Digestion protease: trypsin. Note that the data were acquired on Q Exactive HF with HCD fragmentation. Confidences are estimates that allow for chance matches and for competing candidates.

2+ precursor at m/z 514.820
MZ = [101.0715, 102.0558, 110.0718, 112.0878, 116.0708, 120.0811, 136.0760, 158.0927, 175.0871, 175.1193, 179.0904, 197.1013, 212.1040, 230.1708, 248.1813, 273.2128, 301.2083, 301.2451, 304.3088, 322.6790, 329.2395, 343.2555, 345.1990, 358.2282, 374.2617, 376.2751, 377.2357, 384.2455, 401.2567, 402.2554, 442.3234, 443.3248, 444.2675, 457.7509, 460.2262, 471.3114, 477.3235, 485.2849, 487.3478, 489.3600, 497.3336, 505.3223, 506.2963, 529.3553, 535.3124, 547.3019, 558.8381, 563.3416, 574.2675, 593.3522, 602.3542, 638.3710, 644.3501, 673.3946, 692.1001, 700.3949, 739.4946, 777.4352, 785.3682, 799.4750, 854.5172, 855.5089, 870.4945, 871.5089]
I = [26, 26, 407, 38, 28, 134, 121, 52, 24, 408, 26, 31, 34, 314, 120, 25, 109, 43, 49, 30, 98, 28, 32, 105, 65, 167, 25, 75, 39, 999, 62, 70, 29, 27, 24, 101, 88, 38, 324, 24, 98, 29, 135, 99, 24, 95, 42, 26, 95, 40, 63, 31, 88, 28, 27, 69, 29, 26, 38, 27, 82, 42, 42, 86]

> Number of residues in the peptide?
Length: 7 residues.

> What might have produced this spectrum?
{"[+229.1629]-VLSPLDR": "95%"}

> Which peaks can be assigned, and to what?
y1 175.1193 | y6 700.3949 | b1 329.2395 | b2 442.3234 | b3 529.3553 | b5 739.4946 | b6 854.5172 | y1-NH3 158.0927 | a1 301.2451 | Imm-R-NH3 112.0878 | tag ion 230.1708

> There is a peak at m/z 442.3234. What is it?
The peak at m/z 442.3234 is the ion b2, which here means the first 2 residues (VL), charge 1+.

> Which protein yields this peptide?
FAT atypical cadherin 1 (Fat1, A0A8I6AQL3), residues 777 to 783.

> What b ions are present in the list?
b1, b2, b3, b5 and b6.